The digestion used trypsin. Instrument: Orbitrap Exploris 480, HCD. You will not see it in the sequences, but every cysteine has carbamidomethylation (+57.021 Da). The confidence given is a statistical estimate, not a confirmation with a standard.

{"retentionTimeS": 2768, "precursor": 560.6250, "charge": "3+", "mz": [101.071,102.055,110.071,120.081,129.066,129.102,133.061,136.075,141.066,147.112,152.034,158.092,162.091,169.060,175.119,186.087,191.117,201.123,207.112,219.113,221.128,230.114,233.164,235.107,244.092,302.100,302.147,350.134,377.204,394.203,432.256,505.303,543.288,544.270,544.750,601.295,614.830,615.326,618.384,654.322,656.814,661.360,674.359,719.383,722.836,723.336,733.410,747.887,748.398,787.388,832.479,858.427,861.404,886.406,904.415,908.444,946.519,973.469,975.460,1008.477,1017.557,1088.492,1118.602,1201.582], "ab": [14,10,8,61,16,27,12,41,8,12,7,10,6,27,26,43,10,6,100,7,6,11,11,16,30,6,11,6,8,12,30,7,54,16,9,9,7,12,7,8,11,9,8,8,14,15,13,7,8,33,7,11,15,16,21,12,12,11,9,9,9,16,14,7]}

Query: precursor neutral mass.
1678.853 Da. Working: subtract the proton mass 1.00728 from the m/z, then multiply by 3.

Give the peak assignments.
147.112  y1 +K
377.204  y3 +TE
505.303  y4 +K
618.384  y5 +I
733.410  y6 +D
832.479  y7 +V
946.519  y8 +N
1017.557  y9 +A
1118.602  y10 +T
674.359  y12^2 +TQ
747.887  y13^2 +F
186.087  b2 +GQ
129.102  y1-18
614.830  y11-18^2
615.326  y11-17^2
169.060  b2-17
158.092  a2
101.071  immonium Q
102.055  immonium E
120.081  immonium F

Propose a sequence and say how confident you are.
GQFTQTANVDIKTEK (prob. 99%)

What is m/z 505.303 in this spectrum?
The peak at m/z 505.303 is the ion y4, which here means the last 4 residues (KTEK), charge 1+.

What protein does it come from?
TonB-dependent receptor (DW712_21275, A0A414L1W6, Bacteroides intestinalis), residues 176 to 190 (not unique: other genes encoding it, 2).

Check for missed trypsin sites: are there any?
missed=1; after K12.